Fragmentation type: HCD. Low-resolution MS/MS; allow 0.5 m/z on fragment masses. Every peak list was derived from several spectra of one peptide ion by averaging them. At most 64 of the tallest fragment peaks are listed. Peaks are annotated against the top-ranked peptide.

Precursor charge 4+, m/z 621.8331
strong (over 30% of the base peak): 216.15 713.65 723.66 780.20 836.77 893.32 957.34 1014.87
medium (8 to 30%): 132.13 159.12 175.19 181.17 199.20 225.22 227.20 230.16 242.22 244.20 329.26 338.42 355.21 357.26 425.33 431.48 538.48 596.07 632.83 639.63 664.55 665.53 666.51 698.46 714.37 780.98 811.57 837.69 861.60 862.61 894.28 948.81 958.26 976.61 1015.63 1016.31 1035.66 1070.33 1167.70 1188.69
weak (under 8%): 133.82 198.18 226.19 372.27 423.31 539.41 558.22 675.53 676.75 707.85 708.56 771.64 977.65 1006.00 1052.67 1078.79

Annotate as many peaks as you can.
175.19: y(1) +R
425.33: y(3) +HL
538.48: y(4) +L
675.53: y(5) +H
338.42: y(5)++
861.60: y(6) +W
431.48: y(6)++
976.61: y(7) +D
1188.69: y(9) +PD
723.66: y(11)++ +TR
780.20: y(12)++ +I
836.77: y(13)++ +I
558.22: y(13)+++
893.32: y(14)++ +L
596.07: y(14)+++
957.34: y(15)++ +Q
1014.87: y(16)++ +D
1078.79: y(17)++ +Q
216.15: b(2) +SQ
329.26: b(3) +L
198.18: b(2)-H2O
199.20: b(2)-NH3
159.12: immonium W
539.41: y(4) iso1
862.61: y(6) iso1
977.65: y(7) iso1

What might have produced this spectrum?
SQLQDQLIITRPDDWHLHLR (0.99)

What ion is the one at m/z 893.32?
It is y(14)++ at m/z 893.32: the last 14 residues (LIITRPDDWHLHLR), charge 2+.

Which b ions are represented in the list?
b2 and b3.

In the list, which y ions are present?
y1, y3, y4, y5, y6, y7, y9, y11, y12, y13, y14, y15, y16 and y17.